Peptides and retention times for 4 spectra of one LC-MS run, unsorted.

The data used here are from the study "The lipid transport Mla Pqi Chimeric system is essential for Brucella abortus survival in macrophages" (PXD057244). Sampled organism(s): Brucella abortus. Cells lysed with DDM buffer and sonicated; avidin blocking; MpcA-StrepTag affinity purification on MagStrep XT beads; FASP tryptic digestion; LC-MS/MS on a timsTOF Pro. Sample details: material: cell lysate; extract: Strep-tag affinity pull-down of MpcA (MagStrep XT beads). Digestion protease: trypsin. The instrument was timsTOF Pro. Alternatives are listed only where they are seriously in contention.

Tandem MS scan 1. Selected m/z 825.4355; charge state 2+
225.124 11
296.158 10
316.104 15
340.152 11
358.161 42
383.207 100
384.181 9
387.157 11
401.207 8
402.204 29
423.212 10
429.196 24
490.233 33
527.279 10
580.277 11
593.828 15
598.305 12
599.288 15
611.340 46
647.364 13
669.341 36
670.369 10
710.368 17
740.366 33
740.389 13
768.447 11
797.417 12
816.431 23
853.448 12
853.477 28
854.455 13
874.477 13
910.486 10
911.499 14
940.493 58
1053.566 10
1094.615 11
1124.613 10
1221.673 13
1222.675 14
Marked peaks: 225.124 b2-H2O; 340.152 b3-H2O; 358.161 b3; 423.212 y4-NH3; 429.196 b4; 598.305 y6; 611.340 y13(2+); 669.341 y7; 710.368 b7; 740.389 y8; 797.417 b8; 816.431 parent-H2O(2+); 853.477 y9; 910.486 b9; 940.493 y10; 1053.566 y11; 1124.613 y12; 1221.673 y13; 1222.675 y13 iso1
Match: ELDAPALSLAAASGHAR
Confidence: 99%
Elution time: 35.3 minutes

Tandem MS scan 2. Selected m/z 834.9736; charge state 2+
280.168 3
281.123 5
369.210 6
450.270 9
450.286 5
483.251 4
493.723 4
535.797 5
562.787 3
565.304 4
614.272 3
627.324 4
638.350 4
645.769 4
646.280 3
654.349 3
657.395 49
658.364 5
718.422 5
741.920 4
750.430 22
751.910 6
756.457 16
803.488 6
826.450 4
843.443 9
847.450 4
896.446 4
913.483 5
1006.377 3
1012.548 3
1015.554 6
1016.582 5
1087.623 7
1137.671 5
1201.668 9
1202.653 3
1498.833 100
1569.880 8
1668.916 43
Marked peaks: 369.210 b4; 450.270 b5-H2O; 535.797 y11-NH3(2+); 565.304 b6-NH3; 657.395 y7; 756.457 y8; 826.450 parent-NH3(2+); 896.446 b9-NH3; 913.483 b9; 1012.548 b10; 1016.582 y10; 1087.623 y11; 1137.671 y12-CH4SO; 1201.668 y12; 1498.833 y15; 1569.880 y16
Match: VAPTVNAM[+15.9949]IVPGSGLVK
Confidence: 99%
Elution time: 37.2 minutes

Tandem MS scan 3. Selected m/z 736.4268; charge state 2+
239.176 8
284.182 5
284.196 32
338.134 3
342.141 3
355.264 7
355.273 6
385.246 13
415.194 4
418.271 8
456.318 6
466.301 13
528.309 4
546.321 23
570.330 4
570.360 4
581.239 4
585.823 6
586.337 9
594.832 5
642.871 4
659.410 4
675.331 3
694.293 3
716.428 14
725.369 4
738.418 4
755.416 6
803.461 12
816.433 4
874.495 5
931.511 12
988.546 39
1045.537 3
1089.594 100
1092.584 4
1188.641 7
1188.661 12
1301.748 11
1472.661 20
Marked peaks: 284.196 b3; 385.246 internal AIVT; 418.271 y4; 466.301 b5-H2O; 528.309 y6-H2O; 546.321 y6; 585.823 y14-H2O(2+); 594.832 y14(2+); 642.871 y15-NH3(2+); 659.410 y7; 716.428 y8; 738.418 b9-H2O; 803.461 y9; 874.495 y10; 931.511 y11; 988.546 y12; 1089.594 y13; 1188.661 y14; 1301.748 y15
Match: VAIVTGGASGIGAAISK
Confidence: 99%
Elution time: 34.8 minutes

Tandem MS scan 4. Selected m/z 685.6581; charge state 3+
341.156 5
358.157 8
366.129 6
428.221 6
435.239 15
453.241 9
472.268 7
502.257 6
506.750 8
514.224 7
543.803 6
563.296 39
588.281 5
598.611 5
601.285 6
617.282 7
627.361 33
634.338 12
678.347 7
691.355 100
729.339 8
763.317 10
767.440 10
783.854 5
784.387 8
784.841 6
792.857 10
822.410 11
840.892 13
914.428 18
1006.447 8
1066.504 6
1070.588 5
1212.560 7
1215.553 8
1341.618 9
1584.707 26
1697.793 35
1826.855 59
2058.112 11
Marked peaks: 358.157 b3; 435.239 y3; 453.241 b4-H2O; 563.296 y4; 617.282 b10(2+); 634.338 y5; 691.355 y6; 783.854 y13-H2O(2+); 792.857 y13(2+); 822.410 y7; 840.892 y14-NH3(2+); 1212.560 y10; 1215.553 b10-H2O; 1584.707 y13; 1697.793 y14; 1826.855 y15
Match: EVELEDKFENMGAQM[+15.9949]LR
Confidence: 99%
Elution time: 35.7 minutes